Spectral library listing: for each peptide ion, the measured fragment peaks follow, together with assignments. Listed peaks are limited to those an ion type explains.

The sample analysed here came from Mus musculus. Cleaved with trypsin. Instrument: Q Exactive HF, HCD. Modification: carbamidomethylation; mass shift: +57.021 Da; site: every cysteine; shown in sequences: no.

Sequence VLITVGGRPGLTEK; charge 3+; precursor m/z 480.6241
129.102|569 "y1-H2O"
130.086|128 "y1-NH3"
143.118|54 "int(GL-CO)"
147.113|294 "y1"
171.112|59 "int(GL)"
173.128|431 "int(TV-CO)"
183.112|48 "int(TV-H2O)"
185.165|999 "a2"
187.144|229 "int(IT-CO)"
197.128|119 "int(IT-H2O)"
199.180|167 "int(LI-CO)"
201.124|147 "int(TV)"
213.160|500 "b2"
215.139|221 "int(IT)"
227.175|64 "int(LI)"
258.145|111 "y2-H2O"
276.156|58 "y2"
377.201|74 "y3"
457.758|173 "y9++"
507.292|357 "y10++"
548.810|102 "y11-H2O++"
557.814|672 "y11++"
605.350|84 "y12-H2O++"
614.357|491 "y12++"
644.365|112 "y6"
670.894|81 "y13++"
857.476|76 "y8"
896.496|82 "y9-H2O"
897.479|66 "y9-NH3"
914.505|629 "y9"
1013.573|337 "y10"
1114.620|284 "y11"
Confidence: high